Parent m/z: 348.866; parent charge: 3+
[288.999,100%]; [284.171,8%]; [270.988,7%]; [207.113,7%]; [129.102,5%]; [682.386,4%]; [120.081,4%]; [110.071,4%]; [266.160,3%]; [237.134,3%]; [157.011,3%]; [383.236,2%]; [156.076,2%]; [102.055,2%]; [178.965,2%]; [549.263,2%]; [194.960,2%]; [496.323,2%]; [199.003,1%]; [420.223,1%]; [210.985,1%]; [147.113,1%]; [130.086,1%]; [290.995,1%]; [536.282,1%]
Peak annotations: Imm-E 102.06; Imm-H 110.07; Imm-F 120.08; y1-H2O 129.10; y1-NH3 130.09; y1 147.11; y2-H2O 266.16; y2 284.17; y3 383.24; b4 420.22; y4 496.32; b5 549.26; y6 682.39
Peptide: KSFGELVHK
Chance of being right: 0.99
Calculated mass: 1043.5764 Da; Protein match: Mitogen-activated protein kinase kinase kinase kinase 4 (MAP4K4, O95819); Position in protein: 1062-1070; Protein's organism: Homo sapiens; Measured neutral mass: 1043.576 Da

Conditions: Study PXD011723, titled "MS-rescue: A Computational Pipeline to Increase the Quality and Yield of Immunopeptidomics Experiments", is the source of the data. Sample from Homo sapiens. The experiment did not involve protease digestion of the sample. Instrument: Orbitrap Fusion Lumos.